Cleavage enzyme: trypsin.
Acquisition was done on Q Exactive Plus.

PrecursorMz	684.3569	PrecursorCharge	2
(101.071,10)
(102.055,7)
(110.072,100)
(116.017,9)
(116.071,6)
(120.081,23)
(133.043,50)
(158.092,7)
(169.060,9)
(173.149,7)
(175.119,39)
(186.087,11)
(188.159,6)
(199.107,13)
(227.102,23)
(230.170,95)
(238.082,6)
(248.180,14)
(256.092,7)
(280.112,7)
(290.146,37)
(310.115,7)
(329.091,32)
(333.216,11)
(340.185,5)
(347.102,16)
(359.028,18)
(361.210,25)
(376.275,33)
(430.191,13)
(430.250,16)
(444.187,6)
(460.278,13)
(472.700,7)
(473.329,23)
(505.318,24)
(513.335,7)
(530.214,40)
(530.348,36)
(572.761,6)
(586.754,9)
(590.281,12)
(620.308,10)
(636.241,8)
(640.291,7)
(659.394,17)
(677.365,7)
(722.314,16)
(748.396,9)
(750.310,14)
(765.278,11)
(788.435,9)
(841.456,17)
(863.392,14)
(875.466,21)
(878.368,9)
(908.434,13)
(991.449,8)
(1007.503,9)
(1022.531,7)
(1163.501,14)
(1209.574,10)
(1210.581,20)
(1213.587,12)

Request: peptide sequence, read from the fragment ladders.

The neutral mass is 1366.699 Da for the 2+ precursor at m/z 684.3569.

For the y series, read from the C-terminus and start from water plus a proton (19.018):
y1 376.275: +357.257 = K(+229.16)
y2 505.318: +129.043 = E
y4 677.365: +172.047 = a gap that may be D + G (this step gives no order)
y5 748.396: +71.031 = A
y6 908.434: +160.038 = C(+57.02)
y7 1007.503: +99.069 = V
Mass difference, last y ion to MH+: 360.20 = M with the terminal +229.16

Stepping through the b ions from the N-terminus, beginning from a proton (1.007):
b1 361.210: +360.203 = M with the terminal +229.16
b2 460.278: +99.068 = V
b3 620.308: +160.030 = C(+57.02)
b 863.392: +243.084 = a gap that may be D + Q, or E + N, or G + W (this step gives no order)
Gap from the last b ion to MH+ - H2O: 486.30 = a gap that may be E + K(+229.16) (this step gives no order)

Result: [+229.1629]-MVC[+57.0215]A{172.047}EK[+229.1629], incomplete where a mass is shown.

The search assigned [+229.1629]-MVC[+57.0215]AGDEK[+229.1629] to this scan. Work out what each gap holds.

- GD: calculated 172.048, observed 172.047
Peptide mass: 1366.699 Da (calculated).

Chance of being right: 99%
Marked peaks:
* 376.28 = y1
* 505.32 = y2
* 677.37 = y4
* 748.40 = y5
* 908.43 = y6
* 1007.50 = y7
* 361.21 = b1
* 460.28 = b2
* 620.31 = b3
* 863.39 = b6
* 333.22 = a1
* 102.06 = Imm-E
* 133.04 = Imm-C(cam)
* 230.17 = tag ion